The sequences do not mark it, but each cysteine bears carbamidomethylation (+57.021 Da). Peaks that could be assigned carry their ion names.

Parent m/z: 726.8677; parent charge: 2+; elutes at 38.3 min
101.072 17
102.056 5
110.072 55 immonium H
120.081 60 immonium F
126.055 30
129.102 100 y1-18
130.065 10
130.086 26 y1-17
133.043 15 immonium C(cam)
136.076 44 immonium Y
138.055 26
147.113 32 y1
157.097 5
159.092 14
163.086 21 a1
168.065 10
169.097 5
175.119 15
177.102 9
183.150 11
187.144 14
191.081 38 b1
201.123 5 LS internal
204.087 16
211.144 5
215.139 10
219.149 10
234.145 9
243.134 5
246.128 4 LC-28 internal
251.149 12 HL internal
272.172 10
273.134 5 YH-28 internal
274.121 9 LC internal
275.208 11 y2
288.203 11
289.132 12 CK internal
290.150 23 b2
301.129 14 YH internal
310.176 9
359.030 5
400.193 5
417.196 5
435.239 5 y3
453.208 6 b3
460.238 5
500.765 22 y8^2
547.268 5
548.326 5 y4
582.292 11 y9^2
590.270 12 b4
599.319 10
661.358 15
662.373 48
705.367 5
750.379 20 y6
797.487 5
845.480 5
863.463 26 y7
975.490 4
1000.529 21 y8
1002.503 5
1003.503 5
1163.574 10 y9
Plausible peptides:
- (carb)-FVYHLSDLCKK, secure, 99%
Modifications: carbamylation on the N-terminus | Elemental formula: C66H101N17O18S | Theoretical neutral mass: 1451.7231 Da | Mass error: -1.6 ppm | Organism: Homo sapiens | Precursor neutral mass: 1451.721 Da | Order taken from the database: S6-D7

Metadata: Species: Homo sapiens. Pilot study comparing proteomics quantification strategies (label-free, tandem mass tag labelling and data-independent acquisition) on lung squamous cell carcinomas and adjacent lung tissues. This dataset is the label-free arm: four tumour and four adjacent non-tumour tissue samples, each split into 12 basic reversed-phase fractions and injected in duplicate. enzyme=trypsin. Fragmentation was carried out by HCD.